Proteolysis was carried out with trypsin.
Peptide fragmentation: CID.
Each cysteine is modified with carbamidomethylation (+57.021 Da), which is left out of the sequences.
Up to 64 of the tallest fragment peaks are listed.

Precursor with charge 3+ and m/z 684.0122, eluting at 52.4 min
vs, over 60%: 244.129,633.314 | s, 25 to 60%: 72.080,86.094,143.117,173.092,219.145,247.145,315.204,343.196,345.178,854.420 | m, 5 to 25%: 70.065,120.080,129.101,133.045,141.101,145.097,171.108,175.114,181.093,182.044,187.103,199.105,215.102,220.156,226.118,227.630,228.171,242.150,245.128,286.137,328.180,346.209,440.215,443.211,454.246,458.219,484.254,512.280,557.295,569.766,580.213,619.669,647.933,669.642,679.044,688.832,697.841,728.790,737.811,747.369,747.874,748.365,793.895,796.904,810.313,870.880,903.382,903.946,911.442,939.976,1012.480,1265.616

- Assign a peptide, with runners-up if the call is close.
  TAAVDVVEPGVTAGDVDHAAR - confident, 99%

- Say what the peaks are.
  imm. P 70.065
imm. V 72.080
a2 145.097
b2 173.092
internal-VD 215.102
b3-H2O 226.118
y4(2+) 227.630
internal-AAV 242.150
b3 244.129
internal-AVD 286.137
a4 315.204
b4 343.196
b5-H2O 440.215
internal-DVVE 443.211
y4 454.246
b5 458.219
b6 557.295
y13(2+) 633.314
y14-H2O(2+) 688.832
y14(2+) 697.841
y15(2+) 747.369
y15(2+) 13C 747.874
y16(2+) 796.904
y17(2+) 854.420
y18(2+) 903.946
y9 911.442
y10 1012.480
y13 1265.616